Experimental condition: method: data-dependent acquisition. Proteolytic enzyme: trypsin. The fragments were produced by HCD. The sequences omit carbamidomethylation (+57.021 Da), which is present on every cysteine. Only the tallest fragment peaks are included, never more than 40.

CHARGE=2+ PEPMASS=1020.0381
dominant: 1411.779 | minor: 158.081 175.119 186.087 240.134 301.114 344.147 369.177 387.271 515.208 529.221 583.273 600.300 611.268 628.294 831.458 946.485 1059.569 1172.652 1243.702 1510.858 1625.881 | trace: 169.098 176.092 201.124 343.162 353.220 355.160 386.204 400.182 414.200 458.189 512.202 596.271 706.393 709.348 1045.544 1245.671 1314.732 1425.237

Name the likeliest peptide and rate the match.
- ANDIDVPAALIDSEIDVLR (99%)

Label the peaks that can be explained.
internal PA: 169.10
y1: 175.12
b2: 186.09
internal PAA: 240.13
b3: 301.11
internal NDI: 343.16
internal DID: 344.15
internal PAAL: 353.22
a4: 386.20
y3: 387.27
b4: 414.20
internal NDID: 458.19
b5-NH3: 512.20
b5: 529.22
a6: 600.30
b6-NH3: 611.27
b6: 628.29
y13^2: 706.39
y7: 831.46
y8: 946.49
y9: 1059.57
y10: 1172.65
y11: 1243.70
y12: 1314.73
y13: 1411.78
y14: 1510.86
y15: 1625.88

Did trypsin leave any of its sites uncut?
None present.

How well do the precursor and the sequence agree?
The mass error is +1.7 ppm, as the calculated m/z is 1020.0364.

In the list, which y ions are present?
y1, y3, y7, y8, y9, y10, y11, y12, y13, y14 and y15.